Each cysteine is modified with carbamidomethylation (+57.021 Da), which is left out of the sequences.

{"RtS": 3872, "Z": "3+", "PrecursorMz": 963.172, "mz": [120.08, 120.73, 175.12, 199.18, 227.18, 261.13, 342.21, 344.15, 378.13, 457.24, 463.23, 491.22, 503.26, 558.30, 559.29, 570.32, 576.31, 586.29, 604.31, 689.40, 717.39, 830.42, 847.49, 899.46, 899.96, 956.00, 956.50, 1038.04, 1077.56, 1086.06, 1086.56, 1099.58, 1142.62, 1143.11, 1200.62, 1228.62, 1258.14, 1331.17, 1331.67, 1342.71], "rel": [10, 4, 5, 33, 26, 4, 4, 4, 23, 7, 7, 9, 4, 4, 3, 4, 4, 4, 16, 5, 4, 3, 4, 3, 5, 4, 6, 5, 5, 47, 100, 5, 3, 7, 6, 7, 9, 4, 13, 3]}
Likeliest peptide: LLFDDIPYLEQAQIEHDNFAQVLR, 0.90
Mods: none
Elemental formula: C132H199N33O40
Calculated monoisotopic mass: 2886.4552 Da
Share of listed intensity explained: 80%
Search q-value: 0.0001
Taxon: Carnobacterium divergens
Order not fixed by the main ion series: F3-D5, P7-Y8, E10-I14, H16-D17, N18-L23
Annotation: {"y1": 175.12, "y7": 847.49, "y9": 1099.58, "y10": 1228.62, "y15^2": 899.46, "y16^2": 956.00, "y18^2": 1086.06, "y22^2": 1331.17, "b2": 227.18, "b5": 604.31, "b6": 717.39, "y18-NH3^2": 1077.56, "a2": 199.18, "a5": 576.31, "a6": 689.40, "PY internal": 261.13, "DDI internal": 344.15, "FDD internal": 378.13, "LFDD internal": 491.22, "PYLE internal": 503.26, "immonium F": 120.08, "y15^2 isotope": 899.96, "y16^2 isotope": 956.50, "y18^2 isotope": 1086.56}

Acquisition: The sample: material: bacterial cells; medium: meat simulation medium; time: exponential growth phase. enzyme=trypsin. Instrument: Q Exactive HF-X; fragmentation: HCD.